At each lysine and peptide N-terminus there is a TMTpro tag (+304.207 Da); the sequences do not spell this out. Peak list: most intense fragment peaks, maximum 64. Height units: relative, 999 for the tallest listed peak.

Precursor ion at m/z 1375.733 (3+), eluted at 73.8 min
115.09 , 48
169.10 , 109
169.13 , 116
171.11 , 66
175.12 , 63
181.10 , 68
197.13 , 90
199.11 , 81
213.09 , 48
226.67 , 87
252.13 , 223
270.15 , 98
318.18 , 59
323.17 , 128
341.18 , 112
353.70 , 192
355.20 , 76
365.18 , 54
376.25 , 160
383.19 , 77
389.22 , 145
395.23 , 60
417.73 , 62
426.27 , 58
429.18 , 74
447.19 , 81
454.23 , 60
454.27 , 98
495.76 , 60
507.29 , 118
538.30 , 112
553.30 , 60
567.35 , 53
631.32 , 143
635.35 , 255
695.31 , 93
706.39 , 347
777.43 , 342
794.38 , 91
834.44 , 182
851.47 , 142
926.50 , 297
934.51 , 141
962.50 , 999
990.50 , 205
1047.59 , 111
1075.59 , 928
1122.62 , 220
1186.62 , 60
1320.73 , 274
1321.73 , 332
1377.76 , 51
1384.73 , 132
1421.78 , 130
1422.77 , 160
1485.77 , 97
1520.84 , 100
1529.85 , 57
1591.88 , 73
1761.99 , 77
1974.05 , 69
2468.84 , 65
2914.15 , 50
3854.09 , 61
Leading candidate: AMQAAGQIPATALLPTM(ox)TPDGLAVTPTPVPVVGSQM(ox)TR
Probability correct: 90%
PTMs: oxidation on M17 and oxidation on M36
Theoretical neutral mass: 4124.1644 Da
Intensity explained: 84%
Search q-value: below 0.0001
From protein: Splicing factor U2AF 65 kDa subunit (U2AF2, P26368)
Protein positions: 109-146
Precursor neutral mass: 4124.177 Da
Identified fragments:
ion	m/z
y1	175.12
y6	695.31
y7	794.38
y9	990.50
y9++	495.76
y11	1186.62
y13	1384.73
y14	1485.77
b1	376.25
b2	507.29
b3	635.35
b4	706.39
b5	777.43
b6	834.44
b7	962.50
b8	1075.59
y6-CH4SO	631.32
y9-CH4SO	926.50
y11-CH4SO	1122.62
y13-CH4SO	1320.73
y14-CH4SO	1421.78
y15-CH4SO	1520.84
y16-CH4SO	1591.88
y18-CH4SO	1761.99
y20-CH4SO	1974.05
a7	934.51
a8	1047.59
int(PA)	169.10
int(PV-CO)	169.13
int(GL)	171.11
int(PT-H2O)	181.10
int(PV)	197.13
int(PT)	199.11
int(PD)	213.09
int(PAT-H2O)	252.13
int(PAT)	270.15
int(PATA)	341.18
int(PDGL)	383.19
int(PTPV)	395.23
int(PTM(ox)T)	447.19
int(PDGLA)	454.23
int(PATAL)	454.27
int(PDGLAV)	553.30
int(PATALL)	567.35
y13-CH4SO isotope	1321.73
y14-CH4SO isotope	1422.77

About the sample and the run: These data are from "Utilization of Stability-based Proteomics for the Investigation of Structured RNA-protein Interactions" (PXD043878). Taxonomy: Homo sapiens. Experimental condition: strain: LNCaP; material: nuclear lysate. The enzyme used for digestion was trypsin. Instrument used: Orbitrap Exploris 480. Fragmentation used: HCD.